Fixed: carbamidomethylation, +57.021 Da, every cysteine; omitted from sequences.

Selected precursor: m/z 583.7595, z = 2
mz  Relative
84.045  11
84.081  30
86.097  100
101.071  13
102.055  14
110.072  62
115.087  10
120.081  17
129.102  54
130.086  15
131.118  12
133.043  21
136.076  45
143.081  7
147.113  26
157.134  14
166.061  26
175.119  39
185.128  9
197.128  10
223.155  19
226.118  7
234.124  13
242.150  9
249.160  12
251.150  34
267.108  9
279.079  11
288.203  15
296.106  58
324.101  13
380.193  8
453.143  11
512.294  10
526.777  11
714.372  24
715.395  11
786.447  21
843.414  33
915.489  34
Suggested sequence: CYEMASHLR (confidence 99%)
Mods: only the fixed ones
Matched intensity: 57%
Bond coverage: 5 of 8
Source protein: Profilin-1 (PFN1, P07737)
Position in protein: 128-136
Taxon: Homo sapiens
Precursor neutral mass: 1165.504 Da
Residues whose order the peaks leave open: C1-Y2, M4-A5, S6-H7
Matched peaks:
* 86.097 = imm L/I
* 110.072 = imm H
* 296.106 = a2
* 136.076 = imm Y
* 175.119 = y1
* 251.150 = int. HL
* 843.414 = y7
* 714.372 = y6
* 133.043 = a1
* 223.155 = int. HL-CO
* 288.203 = y2
* 102.055 = imm E
* 324.101 = b2
* 84.045 = imm E-H2O
* 453.143 = b3
* 512.294 = y4

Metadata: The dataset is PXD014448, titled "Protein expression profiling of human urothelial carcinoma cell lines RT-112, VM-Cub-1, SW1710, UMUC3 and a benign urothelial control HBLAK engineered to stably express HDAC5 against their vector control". The analysed material came from Homo sapiens. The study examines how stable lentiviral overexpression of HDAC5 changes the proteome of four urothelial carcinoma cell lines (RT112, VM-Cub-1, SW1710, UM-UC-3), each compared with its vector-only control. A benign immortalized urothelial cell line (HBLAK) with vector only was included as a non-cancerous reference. Proteins were cut into peptides with trypsin. Mass spectrometer Q Exactive, fragmentation HCD.